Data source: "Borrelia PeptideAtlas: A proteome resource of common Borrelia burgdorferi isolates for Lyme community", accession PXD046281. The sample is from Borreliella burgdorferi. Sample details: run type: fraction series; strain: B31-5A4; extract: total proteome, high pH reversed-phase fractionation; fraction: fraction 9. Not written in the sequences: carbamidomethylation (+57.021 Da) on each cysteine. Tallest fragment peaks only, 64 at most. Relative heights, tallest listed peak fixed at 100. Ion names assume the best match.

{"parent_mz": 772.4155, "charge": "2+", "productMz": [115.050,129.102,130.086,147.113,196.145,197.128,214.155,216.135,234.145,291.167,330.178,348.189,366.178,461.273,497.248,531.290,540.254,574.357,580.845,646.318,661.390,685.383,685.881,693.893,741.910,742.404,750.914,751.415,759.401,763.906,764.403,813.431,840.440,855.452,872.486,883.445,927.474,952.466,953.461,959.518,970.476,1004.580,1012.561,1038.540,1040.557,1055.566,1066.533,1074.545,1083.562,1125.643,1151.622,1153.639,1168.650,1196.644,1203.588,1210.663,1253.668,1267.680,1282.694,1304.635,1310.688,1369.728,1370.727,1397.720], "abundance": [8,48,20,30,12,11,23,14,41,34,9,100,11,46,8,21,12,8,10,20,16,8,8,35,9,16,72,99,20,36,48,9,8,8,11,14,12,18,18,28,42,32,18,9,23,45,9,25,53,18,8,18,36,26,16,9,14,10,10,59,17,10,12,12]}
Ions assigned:
147.113 y1
234.145 y2
291.167 y3
348.189 y4
461.273 y5
574.357 y6
661.390 y7
1004.580 y10
580.845 y11^2
693.893 y13^2
970.476 b8
1083.562 b9
1196.644 b10
1253.668 b11
1310.688 b12
1397.720 b13
129.102 y1-18
130.086 y1-17
216.135 y2-18
330.178 y4-18
685.383 y13-17^2
952.466 b8-18
1066.533 b9-17
1055.566 a9
1168.650 a10
1282.694 a12
1369.728 a13
763.906 prec-17^2
115.050 internal GG
685.881 y13-17^2+i
764.403 prec-17^2+i
953.461 b8-18+i
1370.727 a13+i
Suggested sequence: [+42.0106]-N[+0.9840]PERPFVSIIGGSK, 0.90
Formula: C69H110N18O22 | Error: +7.9 ppm | Observed mass: 1542.816 Da | Residues whose order the peaks leave open: P2-E3, P5-V7